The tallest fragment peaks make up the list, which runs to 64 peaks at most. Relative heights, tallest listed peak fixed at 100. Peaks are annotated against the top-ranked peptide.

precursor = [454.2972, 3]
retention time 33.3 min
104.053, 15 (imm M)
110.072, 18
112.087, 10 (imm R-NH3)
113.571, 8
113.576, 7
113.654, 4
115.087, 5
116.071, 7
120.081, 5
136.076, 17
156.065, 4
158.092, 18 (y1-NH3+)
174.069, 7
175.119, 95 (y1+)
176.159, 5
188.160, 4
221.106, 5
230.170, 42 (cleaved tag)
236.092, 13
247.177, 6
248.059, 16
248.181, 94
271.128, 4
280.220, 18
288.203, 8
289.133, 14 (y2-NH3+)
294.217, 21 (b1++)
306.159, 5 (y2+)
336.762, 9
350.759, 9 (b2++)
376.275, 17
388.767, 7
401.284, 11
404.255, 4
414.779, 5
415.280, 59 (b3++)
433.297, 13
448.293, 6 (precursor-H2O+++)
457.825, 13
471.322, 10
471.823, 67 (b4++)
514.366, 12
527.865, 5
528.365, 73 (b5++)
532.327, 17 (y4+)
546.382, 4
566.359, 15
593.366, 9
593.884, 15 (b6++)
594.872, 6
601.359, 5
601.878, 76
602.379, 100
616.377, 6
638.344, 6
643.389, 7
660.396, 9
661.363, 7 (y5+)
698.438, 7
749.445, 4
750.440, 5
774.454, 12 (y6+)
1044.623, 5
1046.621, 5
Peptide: [TMT6plex]-K[TMT6plex]IEIIMR
Conf.: 99%
Precursor mass error: +1.5 ppm
Matched intensity: 44%
Bonds covered: 6 of 6
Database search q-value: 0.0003
Precursor neutral mass: 1359.870 Da

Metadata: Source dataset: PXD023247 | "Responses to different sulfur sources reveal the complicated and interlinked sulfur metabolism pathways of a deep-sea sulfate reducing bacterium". Biological source: Oceanidesulfovibrio marinus. Peptides were generated by digestion with trypsin. Fragmentation: HCD; instrument: Q Exactive Plus.